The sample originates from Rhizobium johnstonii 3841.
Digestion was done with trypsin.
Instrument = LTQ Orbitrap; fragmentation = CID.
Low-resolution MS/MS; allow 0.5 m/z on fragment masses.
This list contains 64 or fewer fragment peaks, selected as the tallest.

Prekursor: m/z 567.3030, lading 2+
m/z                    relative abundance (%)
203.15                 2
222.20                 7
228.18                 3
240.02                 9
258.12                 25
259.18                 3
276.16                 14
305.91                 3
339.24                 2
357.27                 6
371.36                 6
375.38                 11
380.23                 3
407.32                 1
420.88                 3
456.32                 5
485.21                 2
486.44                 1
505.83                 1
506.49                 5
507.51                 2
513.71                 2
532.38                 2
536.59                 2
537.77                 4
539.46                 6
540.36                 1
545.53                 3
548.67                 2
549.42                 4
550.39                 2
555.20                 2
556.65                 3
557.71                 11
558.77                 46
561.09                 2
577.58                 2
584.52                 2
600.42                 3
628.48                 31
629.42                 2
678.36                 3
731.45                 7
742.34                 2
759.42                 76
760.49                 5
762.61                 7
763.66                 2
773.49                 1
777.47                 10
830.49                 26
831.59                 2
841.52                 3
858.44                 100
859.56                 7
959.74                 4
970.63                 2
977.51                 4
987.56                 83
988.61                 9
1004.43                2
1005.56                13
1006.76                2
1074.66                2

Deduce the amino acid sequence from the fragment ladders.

The precursor at m/z 567.3030 with charge 2+ has a neutral mass of 1132.591 Da.

y ladder from the C-terminus, baseline water + proton = 19.018:
y2 276.16: +257.14 = a gap (could be A + W, or C(+57.02) + P, or E + K/Q, or R + T, in either order)
y3 375.38: +99.22 = V
y? 678.36: +302.98 = a gap (could be F + R, or M(+15.99) + R, in either order)
y? 777.47: +99.11 = V
y? 977.51: +200.04 = a gap (could be A + E, or L/I + S, or T + V, in either order)
Step from the last y ion to MH+: 156.09 = R

b ladder (N-terminus first), start = proton (1.007):
b2 228.18: +227.17 = a gap (could be A + R, or K/Q + V, or L/I + N, in either order)
b4 456.32: +228.14 = a gap (could be D + L/I, or E + V, or M + P, or N + N, in either order)
b6 628.48: +172.16 = a gap (could be A + T, or D + G, in either order)
b7 759.42: +130.94 = M
b8 858.44: +99.02 = V
b9 987.56: +129.12 = E
End of the b ladder to MH+ - H2O: 128.03 = K/Q

Between the cleavages of b 228.18 and y 977.51, by the precursor mass: 71.08 = A
Between the cleavages of b 228.18 and y 777.47, by the precursor mass: 128.96 = E

Putting the steps together: RAEV{172.16}MVE(K/Q). This is not a full sequence.

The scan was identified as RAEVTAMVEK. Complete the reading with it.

TA accounts for the 172.16 gap (calc. 172.085).
The whole peptide comes to 1132.591 Da, against 1132.591 measured.

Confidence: 99%
Matched peaks:
b2 228.18
y2-H2O 258.12
y2 276.16
b3-H2O 339.24
y3 375.38
b4 456.32
b5-H2O 539.46
prec-H2O²⁺ 558.77
a6 600.42
b6 628.48
b6 iso1 629.42
y6 678.36
a7 731.45
b7 759.42
y7 777.47
a8 830.49
b8-NH3 841.52
b8 858.44
b8 iso1 859.56
y9 977.51
b9 987.56
b9 iso1 988.61